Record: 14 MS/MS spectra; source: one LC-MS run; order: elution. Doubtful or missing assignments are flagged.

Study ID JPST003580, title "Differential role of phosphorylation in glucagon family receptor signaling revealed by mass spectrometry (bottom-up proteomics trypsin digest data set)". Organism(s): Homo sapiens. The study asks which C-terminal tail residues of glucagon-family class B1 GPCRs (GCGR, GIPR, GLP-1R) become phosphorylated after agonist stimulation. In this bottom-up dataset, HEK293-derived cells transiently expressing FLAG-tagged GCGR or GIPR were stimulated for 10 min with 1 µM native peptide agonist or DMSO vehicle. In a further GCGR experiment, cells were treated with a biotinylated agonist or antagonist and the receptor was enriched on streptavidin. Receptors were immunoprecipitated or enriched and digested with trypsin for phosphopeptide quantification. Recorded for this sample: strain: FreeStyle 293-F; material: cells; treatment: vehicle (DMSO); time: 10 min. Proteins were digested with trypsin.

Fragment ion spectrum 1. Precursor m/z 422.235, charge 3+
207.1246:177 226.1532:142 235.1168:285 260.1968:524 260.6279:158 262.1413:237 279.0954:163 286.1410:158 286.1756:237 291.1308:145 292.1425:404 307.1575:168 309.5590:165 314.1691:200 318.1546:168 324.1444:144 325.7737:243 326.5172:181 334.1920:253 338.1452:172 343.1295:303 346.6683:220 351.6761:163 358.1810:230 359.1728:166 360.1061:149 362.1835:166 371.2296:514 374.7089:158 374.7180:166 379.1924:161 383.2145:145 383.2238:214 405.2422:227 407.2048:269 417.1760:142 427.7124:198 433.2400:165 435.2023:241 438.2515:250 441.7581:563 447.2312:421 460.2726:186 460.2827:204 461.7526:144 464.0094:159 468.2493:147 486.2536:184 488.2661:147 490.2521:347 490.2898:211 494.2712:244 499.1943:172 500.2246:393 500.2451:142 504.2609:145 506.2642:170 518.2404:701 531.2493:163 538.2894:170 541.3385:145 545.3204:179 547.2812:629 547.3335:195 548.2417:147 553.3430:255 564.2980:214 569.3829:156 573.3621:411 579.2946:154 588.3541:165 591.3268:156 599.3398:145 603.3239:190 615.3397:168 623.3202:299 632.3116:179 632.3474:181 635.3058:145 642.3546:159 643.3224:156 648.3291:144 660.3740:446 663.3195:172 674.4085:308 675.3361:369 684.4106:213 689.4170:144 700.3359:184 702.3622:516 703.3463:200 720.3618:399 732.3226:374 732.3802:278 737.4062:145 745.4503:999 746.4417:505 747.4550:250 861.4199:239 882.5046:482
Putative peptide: [Carbamidomethyl]-VEPHATIAEIK
Chance of being right: 0.65
Not ruled out: VE[Carbamidomethyl]PHATIAEIK [0.05]; anything else [0.30]
Measured neutral mass: 1263.683 Da
Fragment assignments under the best match:
y2: 260.20
b4^2: 260.63
b2: 286.14
ATI internal: 286.18
IAE internal: 314.17
b6^2: 346.67
y3-18: 371.23
PHAT internal: 407.20
y8-17^2: 433.24
EPHA internal: 435.20
y8^2: 441.76
y4: 460.27
y9^2: 490.29
y5: 573.36
PHATIA internal: 591.33
y6: 674.41
y7: 745.45
y8: 882.50

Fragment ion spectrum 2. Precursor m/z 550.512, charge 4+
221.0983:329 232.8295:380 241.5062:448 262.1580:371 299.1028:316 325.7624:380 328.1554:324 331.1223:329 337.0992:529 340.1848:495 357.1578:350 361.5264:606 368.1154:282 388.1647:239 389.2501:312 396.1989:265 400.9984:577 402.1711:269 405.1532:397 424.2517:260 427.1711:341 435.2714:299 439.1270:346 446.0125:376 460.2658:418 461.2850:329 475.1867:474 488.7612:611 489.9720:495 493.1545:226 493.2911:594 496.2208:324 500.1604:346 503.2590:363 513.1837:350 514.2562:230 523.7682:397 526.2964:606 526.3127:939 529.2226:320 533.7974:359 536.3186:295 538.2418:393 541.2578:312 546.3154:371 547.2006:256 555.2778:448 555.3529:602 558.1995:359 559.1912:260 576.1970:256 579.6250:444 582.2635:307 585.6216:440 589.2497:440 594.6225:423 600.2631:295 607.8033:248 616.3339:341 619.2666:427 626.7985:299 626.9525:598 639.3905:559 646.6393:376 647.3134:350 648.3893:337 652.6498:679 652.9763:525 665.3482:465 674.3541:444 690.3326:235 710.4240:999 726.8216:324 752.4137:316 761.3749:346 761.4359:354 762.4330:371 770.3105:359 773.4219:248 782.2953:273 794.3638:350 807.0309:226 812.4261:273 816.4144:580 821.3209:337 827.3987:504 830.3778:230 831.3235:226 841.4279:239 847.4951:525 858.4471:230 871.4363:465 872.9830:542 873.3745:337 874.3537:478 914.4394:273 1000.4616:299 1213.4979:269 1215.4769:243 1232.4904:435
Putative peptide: SGVSDHW[Dioxidation]ALDDHHALHLTR
Chance of being right: 0.35
Not ruled out: anything else [0.65]
Measured neutral mass: 2198.019 Da
Fragment assignments:
y3: 389.25
y7^2: 424.25
y4: 526.31
y10^2: 607.80
y5: 639.39
y16^3: 652.65
y6: 710.42
y7: 847.50
b11: 1215.48

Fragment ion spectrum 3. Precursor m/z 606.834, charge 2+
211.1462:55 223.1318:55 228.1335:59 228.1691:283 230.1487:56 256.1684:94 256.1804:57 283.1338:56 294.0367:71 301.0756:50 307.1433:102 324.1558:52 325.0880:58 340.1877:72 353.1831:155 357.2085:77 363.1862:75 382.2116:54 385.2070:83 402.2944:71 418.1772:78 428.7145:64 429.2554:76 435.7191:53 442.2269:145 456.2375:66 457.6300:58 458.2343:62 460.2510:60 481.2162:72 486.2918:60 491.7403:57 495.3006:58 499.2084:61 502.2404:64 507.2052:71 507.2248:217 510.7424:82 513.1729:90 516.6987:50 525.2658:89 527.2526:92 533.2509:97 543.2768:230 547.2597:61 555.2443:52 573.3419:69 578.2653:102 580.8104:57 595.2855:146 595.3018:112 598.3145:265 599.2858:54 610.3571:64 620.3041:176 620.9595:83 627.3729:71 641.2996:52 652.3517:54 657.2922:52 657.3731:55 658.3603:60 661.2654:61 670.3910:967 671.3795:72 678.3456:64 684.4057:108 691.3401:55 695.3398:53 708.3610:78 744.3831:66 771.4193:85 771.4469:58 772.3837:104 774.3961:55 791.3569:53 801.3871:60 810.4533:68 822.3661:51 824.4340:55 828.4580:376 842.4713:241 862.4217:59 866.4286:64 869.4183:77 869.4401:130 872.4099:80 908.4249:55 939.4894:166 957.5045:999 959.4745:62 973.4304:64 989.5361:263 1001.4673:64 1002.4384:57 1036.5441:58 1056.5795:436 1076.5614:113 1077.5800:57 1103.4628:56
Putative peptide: [Carbamidomethyl]-VVEGTPLIDGR
Chance of being right: 0.85
Not ruled out: anything else [0.15]
Measured neutral mass: 1211.653 Da
Fragment assignments:
PL internal: 211.15
a2: 228.17
b2: 256.17
a3: 357.21
b3: 385.21
b4: 442.23
y4: 460.25
b5-18: 525.27
b5: 543.28
y5: 573.34
p-17^2: 598.31
y6: 670.39
y7: 771.45
y8-18: 810.45
y8: 828.46
y9-18: 939.49
y9: 957.50
y10: 1056.58

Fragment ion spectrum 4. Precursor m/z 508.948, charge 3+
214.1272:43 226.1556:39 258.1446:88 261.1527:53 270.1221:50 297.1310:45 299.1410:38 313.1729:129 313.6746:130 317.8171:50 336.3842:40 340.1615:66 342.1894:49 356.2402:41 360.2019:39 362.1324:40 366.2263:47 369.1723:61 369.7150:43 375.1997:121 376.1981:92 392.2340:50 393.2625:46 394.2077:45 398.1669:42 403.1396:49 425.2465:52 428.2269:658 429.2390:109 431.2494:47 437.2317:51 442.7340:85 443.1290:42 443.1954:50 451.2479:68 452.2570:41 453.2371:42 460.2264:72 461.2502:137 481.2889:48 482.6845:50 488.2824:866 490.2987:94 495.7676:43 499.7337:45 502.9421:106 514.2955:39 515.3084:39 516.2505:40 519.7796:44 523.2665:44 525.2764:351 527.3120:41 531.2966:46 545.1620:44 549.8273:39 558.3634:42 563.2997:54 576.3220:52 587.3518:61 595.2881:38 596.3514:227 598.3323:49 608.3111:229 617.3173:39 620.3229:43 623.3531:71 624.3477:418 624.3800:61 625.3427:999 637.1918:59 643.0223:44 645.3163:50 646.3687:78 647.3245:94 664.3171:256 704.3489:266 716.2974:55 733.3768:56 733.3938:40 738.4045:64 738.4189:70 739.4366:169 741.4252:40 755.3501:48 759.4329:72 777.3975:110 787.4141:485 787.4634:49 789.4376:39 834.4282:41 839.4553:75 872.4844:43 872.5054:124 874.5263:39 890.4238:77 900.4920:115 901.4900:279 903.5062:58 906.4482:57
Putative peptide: [Carbamidomethyl]-RVDPVYIHLAER
Chance of being right: 0.75
Not ruled out: RVD[Carbamidomethyl]PVYIHLAER [0.05]; anything else [0.20]
Measured neutral mass: 1523.822 Da
Fragment assignments under the best match:
b1: 214.13
y5^2: 313.17
y6^2: 369.72
y3: 375.20
b6^2: 394.21
b3: 428.23
y7-17^2: 442.73
y7^2: 451.25
y4: 488.28
p-18^3: 502.94
b4: 525.28
a5: 596.35
y5-17: 608.31
b5: 624.35
y5: 625.34
y6: 738.42
b6: 787.41
b7: 900.49
y7: 901.49

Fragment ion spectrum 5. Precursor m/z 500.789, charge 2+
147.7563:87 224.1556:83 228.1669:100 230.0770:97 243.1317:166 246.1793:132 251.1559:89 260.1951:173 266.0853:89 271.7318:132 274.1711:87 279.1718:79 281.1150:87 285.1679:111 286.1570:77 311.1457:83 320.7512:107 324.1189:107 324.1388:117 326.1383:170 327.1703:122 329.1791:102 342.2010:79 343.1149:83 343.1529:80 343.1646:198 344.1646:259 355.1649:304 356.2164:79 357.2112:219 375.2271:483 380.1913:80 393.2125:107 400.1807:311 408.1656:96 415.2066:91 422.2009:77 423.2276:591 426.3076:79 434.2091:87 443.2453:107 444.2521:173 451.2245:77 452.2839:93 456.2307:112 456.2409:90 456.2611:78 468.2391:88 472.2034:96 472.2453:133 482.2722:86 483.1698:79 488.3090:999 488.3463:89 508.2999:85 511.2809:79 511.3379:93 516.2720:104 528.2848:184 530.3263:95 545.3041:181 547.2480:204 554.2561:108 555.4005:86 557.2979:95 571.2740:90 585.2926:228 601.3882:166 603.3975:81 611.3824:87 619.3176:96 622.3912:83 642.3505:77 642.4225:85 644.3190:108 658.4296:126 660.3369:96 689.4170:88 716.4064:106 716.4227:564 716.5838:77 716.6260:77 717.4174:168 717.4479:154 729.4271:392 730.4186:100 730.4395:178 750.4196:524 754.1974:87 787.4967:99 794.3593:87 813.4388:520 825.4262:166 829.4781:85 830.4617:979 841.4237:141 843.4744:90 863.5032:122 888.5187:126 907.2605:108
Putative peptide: [Carbamidomethyl]-INDIIEVK
Chance of being right: 0.65
Not ruled out: anything else [0.35]
Measured neutral mass: 999.563 Da
Fragment assignments:
y2: 246.18
DII internal: 342.20
IIE internal: 356.22
y3-18: 357.21
y3: 375.23
b3: 400.18
y4: 488.31
y5: 601.39
y6: 716.42
y7-17: 813.44
y7: 830.46

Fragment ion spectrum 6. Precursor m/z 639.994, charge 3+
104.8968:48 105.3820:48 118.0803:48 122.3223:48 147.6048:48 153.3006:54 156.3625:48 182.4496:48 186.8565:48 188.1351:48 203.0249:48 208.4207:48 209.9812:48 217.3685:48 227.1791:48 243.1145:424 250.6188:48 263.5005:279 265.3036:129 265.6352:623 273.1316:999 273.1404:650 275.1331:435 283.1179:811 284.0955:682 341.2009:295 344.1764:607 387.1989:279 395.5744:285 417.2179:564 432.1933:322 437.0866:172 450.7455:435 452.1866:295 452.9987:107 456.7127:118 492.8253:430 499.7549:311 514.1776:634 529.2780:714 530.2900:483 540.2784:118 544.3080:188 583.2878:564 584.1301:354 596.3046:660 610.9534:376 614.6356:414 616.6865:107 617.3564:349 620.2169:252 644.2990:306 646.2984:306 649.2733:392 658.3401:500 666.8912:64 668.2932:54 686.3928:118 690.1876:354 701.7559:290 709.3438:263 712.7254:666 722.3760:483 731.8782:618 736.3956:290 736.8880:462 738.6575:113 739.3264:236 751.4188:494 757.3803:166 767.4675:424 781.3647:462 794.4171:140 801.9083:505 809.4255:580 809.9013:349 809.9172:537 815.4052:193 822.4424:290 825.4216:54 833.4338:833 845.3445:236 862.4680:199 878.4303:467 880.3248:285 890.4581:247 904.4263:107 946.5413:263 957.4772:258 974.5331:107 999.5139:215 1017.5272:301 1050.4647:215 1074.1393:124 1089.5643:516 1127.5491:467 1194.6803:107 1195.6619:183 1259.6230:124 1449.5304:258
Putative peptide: NWPSRPYLFLDSTH[Carbamidomethyl]K
Chance of being right: 0.35
Not ruled out: anything else [0.65]
Measured neutral mass: 1916.960 Da
Fragment assignments:
a2: 273.13
b2-18: 283.12
y4: 529.28
y5: 644.30
y6: 757.38
y13^2: 809.43
y8-18: 999.51
y8: 1017.53
y10-18: 1259.62

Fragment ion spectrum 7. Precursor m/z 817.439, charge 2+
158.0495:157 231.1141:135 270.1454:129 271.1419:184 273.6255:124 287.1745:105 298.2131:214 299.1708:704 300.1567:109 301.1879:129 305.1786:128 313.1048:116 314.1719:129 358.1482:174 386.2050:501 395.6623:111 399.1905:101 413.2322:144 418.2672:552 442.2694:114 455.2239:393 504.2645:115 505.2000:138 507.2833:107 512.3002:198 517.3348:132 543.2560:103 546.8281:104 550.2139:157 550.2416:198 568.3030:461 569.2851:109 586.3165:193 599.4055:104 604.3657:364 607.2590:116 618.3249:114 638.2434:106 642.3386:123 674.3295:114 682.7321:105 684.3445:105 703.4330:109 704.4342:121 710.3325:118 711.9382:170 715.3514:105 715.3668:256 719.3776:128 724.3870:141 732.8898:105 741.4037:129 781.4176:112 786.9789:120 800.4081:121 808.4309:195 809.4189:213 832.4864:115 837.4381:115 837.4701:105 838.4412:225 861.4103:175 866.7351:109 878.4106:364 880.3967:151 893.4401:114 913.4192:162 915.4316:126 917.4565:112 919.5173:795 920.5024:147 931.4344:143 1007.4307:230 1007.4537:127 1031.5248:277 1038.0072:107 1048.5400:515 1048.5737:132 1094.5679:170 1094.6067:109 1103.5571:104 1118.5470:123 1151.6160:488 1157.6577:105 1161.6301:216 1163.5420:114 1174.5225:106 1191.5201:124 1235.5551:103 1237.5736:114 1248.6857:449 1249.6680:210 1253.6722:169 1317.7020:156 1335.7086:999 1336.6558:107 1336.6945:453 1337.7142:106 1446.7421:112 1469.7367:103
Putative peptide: [Carbamidomethyl]-LQSSLESEVSVLASK
Chance of being right: 0.70
Not ruled out: anything else [0.30]
Measured neutral mass: 1632.863 Da
Fragment assignments:
y3-18: 287.17
b2: 299.17
y3: 305.18
b3: 386.21
y4: 418.27
b4-18: 455.22
y5: 517.33
b5-18: 568.30
b5-17: 569.29
b5: 586.32
y6: 604.37
y7: 703.43
b6: 715.37
p-18^2: 808.43
y8: 832.49
b8-18: 913.42
y9: 919.52
b8: 931.43
y10-17: 1031.52
y10: 1048.54
y11: 1161.63
y12: 1248.69
y13-18: 1317.70
y13: 1335.71
y14-17: 1446.74
b14-18: 1469.74

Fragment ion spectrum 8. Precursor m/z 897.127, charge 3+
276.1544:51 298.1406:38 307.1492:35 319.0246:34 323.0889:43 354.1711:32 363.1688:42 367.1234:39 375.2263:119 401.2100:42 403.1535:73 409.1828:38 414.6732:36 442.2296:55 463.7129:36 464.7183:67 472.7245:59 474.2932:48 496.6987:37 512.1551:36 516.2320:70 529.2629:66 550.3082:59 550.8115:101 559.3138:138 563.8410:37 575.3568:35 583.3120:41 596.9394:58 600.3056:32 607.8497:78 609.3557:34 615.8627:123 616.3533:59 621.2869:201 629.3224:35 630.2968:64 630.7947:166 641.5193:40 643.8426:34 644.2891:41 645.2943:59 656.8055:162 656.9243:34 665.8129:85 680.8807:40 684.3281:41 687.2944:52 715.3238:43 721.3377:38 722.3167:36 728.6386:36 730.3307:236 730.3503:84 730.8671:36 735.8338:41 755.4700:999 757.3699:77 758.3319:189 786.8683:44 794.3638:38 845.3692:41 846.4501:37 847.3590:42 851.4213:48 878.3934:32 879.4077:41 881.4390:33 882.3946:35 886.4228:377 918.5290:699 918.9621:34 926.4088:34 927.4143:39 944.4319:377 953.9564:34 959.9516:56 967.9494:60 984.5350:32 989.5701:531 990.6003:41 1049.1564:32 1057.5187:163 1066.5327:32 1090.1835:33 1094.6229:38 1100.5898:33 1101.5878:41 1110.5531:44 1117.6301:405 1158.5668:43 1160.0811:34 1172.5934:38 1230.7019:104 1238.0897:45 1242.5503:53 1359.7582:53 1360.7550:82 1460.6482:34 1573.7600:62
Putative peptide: [Carbamidomethyl]-KEEENASVIDSAELQAYPALVVEK
Chance of being right: 0.65
Not ruled out: anything else [0.35]
Measured neutral mass: 2688.359 Da
Fragment assignments:
y2: 276.15
b2-17: 298.14
QAY internal: 363.17
y3: 375.23
b7-17^2: 414.67
AELQ internal: 442.23
b8-18^2: 463.71
b8^2: 472.72
y4: 474.29
b9^2: 529.26
y10-18^2: 550.31
y10-17^2: 550.81
y10^2: 559.31
y11^2: 615.86
b11-18^2: 621.29
b11^2: 630.30
b12-18^2: 656.81
b12^2: 665.81
b5: 687.29
b13-18^2: 721.34
b13^2: 730.33
y7: 755.47
b6: 758.33
b14^2: 786.87
b7: 845.37
b16^2: 886.42
y8: 918.53
b8-18: 926.41
b8-17: 927.41
b8: 944.43
b17^2: 967.95
y9: 989.57
b9: 1057.52
y10-17: 1100.59
y10-17 iso1: 1101.59
y10: 1117.63
y11: 1230.70
b11-17: 1242.55
y12: 1359.76
y12 iso1: 1360.76

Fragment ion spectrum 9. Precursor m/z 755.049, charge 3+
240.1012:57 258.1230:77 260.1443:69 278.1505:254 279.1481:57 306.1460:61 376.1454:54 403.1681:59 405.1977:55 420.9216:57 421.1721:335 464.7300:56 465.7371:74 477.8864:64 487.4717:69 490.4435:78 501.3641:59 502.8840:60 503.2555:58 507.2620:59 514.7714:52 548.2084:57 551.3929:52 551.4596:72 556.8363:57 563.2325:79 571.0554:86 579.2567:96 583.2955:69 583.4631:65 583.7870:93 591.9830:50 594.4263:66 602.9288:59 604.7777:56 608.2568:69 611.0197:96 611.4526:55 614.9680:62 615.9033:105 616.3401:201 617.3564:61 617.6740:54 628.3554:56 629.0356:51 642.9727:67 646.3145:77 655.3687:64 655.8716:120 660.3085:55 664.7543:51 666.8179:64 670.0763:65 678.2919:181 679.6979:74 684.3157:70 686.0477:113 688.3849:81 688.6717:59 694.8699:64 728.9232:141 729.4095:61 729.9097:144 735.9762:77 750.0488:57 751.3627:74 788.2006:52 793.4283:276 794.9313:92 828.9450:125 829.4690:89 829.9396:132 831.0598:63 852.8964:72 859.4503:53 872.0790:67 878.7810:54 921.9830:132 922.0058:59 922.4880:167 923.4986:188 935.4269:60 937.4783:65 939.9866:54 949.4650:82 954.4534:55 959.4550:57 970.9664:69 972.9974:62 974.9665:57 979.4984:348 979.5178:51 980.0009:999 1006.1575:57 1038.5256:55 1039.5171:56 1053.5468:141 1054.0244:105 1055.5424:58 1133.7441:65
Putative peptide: [Carbamidomethyl]-TFDWAEFRPIQQALAQER
Chance of being right: 0.35
Not ruled out: anything else [0.65]
Measured neutral mass: 2262.125 Da
Fragment assignments:
a2: 278.15
b2: 306.15
b3-18: 403.17
b3: 421.17
y4: 503.26
y5: 616.34
y11^2: 655.37
b5: 678.29
y13^2: 793.43
y14^2: 828.95
y15^2: 921.98
y15^2 iso1: 922.49
y16^2: 979.50

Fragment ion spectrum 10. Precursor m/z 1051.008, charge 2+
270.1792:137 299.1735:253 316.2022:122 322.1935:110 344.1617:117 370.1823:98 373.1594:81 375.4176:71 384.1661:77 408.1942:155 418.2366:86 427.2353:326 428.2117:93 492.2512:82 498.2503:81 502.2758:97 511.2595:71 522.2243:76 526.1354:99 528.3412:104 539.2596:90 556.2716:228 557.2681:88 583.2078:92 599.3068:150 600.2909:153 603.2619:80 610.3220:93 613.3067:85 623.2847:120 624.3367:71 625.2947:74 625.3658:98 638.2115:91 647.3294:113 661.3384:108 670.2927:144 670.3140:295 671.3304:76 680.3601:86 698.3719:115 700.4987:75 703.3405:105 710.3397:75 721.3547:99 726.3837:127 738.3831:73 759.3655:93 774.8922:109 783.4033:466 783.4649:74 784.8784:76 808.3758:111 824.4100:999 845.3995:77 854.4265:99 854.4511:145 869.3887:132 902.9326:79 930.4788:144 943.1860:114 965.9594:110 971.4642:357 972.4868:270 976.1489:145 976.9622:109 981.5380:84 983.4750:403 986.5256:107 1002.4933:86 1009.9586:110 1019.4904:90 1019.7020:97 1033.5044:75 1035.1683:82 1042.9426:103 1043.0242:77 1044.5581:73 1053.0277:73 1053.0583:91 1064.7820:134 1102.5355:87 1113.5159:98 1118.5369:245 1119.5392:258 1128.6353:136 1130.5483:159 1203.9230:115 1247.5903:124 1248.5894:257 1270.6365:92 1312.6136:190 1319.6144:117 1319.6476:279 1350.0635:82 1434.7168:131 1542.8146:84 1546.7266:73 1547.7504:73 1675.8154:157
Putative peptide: [Carbamidomethyl]-LQQENLAEFFPQNYFR
Chance of being right: 0.90
Not ruled out: none
Measured neutral mass: 2100.001 Da
Fragment assignments:
b2: 299.17
y2: 322.19
b3: 427.24
ENLA internal: 428.21
b4: 556.27
b5: 670.31
y5-17: 710.34
b6: 783.40
y6: 824.41
b7: 854.43
y15^2: 965.96
y7: 971.46
b8: 983.48
b9-17: 1113.52
y8: 1118.54
y8 iso1: 1119.54
b9: 1130.55
y9: 1247.59

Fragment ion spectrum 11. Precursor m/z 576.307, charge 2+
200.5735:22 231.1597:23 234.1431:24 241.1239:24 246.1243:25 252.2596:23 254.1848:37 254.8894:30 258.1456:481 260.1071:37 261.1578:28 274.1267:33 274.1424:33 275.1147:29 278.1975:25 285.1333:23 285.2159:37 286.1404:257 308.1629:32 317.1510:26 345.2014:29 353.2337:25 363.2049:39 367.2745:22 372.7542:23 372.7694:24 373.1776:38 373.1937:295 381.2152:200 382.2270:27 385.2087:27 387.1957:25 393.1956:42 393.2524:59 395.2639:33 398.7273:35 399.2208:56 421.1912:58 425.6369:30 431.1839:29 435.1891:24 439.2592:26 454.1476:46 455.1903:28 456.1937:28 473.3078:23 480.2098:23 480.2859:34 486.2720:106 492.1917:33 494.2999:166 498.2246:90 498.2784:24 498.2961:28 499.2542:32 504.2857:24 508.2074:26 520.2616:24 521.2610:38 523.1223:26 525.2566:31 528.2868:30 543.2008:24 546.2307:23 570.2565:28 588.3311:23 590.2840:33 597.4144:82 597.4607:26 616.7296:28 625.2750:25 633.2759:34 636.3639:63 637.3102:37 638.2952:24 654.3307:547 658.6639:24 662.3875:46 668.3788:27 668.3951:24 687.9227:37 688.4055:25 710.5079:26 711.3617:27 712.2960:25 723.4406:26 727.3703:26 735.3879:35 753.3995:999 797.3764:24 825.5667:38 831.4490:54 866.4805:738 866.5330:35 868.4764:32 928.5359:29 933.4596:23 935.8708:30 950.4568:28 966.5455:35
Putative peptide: [Carbamidomethyl]-DLIVC[Carbamidomethyl]LFSK
Chance of being right: 0.60
Not ruled out: D[Carbamidomethyl]LIVC[Carbamidomethyl]LFSK [0.05]; anything else [0.35]
Measured neutral mass: 1150.599 Da
Fragment assignments under the best match:
y2: 234.14
a2: 258.15
VC[Carbamidomethyl] internal: 260.11
b2: 286.14
y3-18: 363.20
IVC[Carbamidomethyl] internal: 373.19
y3: 381.22
b3: 399.22
C[Carbamidomethyl]LF internal: 421.19
b4-18: 480.29
y4: 494.30
b4: 498.30
VC[Carbamidomethyl]LF internal: 520.26
y5-17: 637.31
y5: 654.33
y6-18: 735.39
y6: 753.40
y7: 866.48

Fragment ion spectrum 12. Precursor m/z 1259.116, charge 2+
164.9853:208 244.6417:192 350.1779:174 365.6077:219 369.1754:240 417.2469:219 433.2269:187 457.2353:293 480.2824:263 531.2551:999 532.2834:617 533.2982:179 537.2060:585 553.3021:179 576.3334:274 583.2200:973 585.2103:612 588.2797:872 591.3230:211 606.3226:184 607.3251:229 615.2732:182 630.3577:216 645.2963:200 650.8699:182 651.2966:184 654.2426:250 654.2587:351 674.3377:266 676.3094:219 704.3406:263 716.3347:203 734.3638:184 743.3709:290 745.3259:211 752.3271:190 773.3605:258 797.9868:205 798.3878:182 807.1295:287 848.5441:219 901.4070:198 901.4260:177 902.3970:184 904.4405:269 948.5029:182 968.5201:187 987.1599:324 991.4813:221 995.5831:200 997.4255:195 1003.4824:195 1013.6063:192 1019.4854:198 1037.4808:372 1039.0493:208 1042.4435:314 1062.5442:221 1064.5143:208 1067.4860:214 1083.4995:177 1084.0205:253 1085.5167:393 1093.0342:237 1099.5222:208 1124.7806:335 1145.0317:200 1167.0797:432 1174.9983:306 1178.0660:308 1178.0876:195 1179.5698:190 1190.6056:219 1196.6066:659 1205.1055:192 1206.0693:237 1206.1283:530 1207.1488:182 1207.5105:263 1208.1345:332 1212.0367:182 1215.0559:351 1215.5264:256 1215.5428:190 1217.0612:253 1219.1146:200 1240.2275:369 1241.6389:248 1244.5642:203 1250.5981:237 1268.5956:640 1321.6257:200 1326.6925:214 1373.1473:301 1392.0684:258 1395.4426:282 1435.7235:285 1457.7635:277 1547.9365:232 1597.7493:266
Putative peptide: ELEQVC[Carbamidomethyl]NPIISGLYQGAGGPGPGGF
Chance of being right: 0.75
Not ruled out: anything else [0.25]
Measured neutral mass: 2516.217 Da
Fragment assignments:
y6: 531.26
y7: 588.28
y8: 645.30
y9: 716.33
y10: 773.36
y11: 901.41
b9: 1083.50
b10-17: 1179.57
b10: 1196.61
p-17^2: 1250.60
y15: 1321.63
b13-18: 1435.72

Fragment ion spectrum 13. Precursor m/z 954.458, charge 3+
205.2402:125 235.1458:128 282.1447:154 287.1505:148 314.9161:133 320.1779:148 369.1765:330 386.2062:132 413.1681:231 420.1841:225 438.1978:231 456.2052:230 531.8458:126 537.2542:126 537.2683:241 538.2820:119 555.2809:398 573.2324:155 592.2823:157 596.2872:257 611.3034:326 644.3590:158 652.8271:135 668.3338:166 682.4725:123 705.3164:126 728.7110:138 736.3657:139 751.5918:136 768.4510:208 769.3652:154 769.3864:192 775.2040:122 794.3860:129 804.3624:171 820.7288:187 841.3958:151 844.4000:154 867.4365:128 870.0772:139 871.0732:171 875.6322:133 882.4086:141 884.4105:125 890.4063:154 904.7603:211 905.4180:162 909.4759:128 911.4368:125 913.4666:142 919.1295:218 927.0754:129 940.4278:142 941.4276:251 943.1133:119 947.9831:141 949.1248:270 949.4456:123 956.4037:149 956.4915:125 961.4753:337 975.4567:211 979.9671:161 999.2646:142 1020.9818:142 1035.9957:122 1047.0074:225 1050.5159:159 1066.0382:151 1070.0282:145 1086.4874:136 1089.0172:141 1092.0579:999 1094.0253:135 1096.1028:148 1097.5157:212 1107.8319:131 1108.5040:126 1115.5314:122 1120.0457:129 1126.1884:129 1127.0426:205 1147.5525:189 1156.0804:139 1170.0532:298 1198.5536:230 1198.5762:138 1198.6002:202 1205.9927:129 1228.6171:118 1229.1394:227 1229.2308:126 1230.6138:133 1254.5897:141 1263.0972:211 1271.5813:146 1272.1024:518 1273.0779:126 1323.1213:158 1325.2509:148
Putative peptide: LADQC[Carbamidomethyl]TGLQGFLVFHSFGGGTGSGFTSL
Chance of being right: 0.30
Not ruled out: anything else [0.70]
Measured neutral mass: 2860.352 Da
Fragment assignments:
b3-18: 282.14
y3: 320.18
y6: 611.30
y7: 668.33
y8: 769.37
b8-18: 841.40
b15^2: 844.40
y11: 940.43
b17^2: 961.48
b20^2: 1047.01
b21-17^2: 1089.02
b21^2: 1097.52
b25-17^2: 1263.10
b25^2: 1271.58
y25-17^2: 1273.08

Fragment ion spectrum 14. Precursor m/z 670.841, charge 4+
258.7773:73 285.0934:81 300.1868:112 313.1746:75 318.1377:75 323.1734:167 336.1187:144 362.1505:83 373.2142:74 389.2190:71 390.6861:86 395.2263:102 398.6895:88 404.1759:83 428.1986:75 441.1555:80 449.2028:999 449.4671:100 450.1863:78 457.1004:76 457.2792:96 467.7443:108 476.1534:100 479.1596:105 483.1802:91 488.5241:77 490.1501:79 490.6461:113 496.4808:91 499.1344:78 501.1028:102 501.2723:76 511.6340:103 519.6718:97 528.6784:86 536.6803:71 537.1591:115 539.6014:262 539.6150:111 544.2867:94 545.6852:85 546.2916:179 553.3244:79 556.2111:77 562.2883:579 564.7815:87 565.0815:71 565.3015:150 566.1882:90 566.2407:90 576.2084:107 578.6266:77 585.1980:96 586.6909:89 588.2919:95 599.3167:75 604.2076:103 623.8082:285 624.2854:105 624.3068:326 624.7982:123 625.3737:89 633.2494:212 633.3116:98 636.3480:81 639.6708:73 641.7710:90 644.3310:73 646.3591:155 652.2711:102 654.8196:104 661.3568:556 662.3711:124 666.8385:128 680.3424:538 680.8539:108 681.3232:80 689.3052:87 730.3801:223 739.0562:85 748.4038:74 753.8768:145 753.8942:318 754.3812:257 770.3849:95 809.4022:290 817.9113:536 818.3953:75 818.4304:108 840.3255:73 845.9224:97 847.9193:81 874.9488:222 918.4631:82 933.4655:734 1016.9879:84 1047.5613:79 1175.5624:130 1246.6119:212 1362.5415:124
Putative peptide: [Carbamidomethyl]-YDLLVSNAIQFLASVC[Carbamidomethyl]ERPHYK
Chance of being right: 0.75
Not ruled out: anything else [0.25]
Measured neutral mass: 2679.335 Da
Fragment assignments:
b2: 336.12
IQF internal: 389.22
b3: 449.20
y4: 544.29
b4: 562.29
y9^2: 588.29
y10^2: 623.81
y10^2 iso1: 624.31
b5: 661.36
y11^2: 680.34
b6-18: 730.38
y12^2: 753.88
y12^2 iso1: 754.38
y13-17^2: 809.40
y13^2: 817.91
b8: 933.47
y9: 1175.56
y10: 1246.61